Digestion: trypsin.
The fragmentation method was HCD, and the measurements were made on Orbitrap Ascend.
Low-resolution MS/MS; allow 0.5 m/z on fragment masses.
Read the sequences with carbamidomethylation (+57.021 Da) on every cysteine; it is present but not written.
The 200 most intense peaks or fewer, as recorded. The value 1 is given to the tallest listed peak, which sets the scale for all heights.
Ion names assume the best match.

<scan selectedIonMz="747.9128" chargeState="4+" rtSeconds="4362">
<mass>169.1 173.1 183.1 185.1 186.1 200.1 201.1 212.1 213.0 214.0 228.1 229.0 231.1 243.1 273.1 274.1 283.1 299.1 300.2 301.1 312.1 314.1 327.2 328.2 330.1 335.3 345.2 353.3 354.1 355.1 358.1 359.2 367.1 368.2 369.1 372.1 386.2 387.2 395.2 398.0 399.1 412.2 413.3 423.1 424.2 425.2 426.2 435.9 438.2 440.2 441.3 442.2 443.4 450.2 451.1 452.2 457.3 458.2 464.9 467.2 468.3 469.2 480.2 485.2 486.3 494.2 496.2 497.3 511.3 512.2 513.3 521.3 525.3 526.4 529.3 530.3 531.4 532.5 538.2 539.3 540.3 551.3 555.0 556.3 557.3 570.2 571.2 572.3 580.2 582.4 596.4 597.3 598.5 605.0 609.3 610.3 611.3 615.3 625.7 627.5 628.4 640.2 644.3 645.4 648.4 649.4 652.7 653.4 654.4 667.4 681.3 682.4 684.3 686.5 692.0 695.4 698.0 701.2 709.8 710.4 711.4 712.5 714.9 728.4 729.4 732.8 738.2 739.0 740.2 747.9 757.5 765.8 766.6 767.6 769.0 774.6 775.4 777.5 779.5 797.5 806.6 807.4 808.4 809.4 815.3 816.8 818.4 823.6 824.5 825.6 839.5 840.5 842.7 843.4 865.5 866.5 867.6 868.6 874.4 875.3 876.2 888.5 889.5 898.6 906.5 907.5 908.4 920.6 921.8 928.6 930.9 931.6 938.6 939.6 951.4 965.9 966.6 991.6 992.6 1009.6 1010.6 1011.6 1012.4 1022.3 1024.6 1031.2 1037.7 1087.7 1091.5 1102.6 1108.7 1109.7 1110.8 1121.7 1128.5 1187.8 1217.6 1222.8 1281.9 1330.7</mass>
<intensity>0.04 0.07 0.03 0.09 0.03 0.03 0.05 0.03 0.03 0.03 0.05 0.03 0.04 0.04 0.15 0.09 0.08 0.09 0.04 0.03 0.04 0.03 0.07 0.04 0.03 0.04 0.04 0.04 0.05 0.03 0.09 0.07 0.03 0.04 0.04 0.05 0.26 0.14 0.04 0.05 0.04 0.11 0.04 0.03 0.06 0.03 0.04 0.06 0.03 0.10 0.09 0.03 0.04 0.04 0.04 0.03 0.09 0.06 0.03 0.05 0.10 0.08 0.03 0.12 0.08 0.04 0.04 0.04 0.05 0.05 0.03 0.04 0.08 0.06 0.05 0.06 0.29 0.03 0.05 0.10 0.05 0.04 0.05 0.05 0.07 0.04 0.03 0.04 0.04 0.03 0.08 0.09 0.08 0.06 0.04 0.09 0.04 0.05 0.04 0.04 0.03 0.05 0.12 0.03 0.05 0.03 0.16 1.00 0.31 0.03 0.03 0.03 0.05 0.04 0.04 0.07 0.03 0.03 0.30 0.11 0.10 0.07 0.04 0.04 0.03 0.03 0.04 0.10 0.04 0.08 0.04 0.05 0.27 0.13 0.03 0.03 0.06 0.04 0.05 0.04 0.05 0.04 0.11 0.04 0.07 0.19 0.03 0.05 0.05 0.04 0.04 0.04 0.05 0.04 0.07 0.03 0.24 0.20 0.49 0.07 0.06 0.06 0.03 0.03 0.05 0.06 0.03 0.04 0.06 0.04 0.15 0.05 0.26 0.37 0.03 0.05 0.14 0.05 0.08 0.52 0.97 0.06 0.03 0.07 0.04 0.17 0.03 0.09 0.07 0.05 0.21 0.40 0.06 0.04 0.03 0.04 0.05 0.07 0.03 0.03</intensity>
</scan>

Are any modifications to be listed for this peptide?
Yes. On the peptide: a heavy SILAC label on R21, a heavy SILAC label on K25 and a heavy SILAC label on R28.

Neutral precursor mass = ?
2987.622 Da. Working: subtract the proton mass 1.00728 from the m/z, then multiply by 4.

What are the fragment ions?
y1 +R(+10) 185.1; y3 +PL 395.2; y4 +K(+8) 531.4; y8 1010.6; y11 2+ +PPT 653.4; y12 2+ +L 709.8; y13 2+ +I 766.6; y14 2+ +T 816.8; y15 2+ +D 874.4; y17 2+ +AL 966.6; y18 2+ +E 1031.2; y19 2+ +L 1087.7; b4 372.1; b9 815.3; b12 +LEA 1128.5; b19 2+ 939.6; y8-H2O 992.6; b3-H2O 283.1; b7-H2O 597.3; a3 273.1; y4 M+1 532.5; y8 M+1 1011.6

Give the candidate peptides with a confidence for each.
EGNASGVSLLEALDTILPPTR(+10)PTDK(+8)PLR(+10) (0.98)

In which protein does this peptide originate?
Elongation factor 1-alpha 2 (EEF1A2, Q05639), residues 220 to 247.

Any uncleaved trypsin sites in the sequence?
No, none.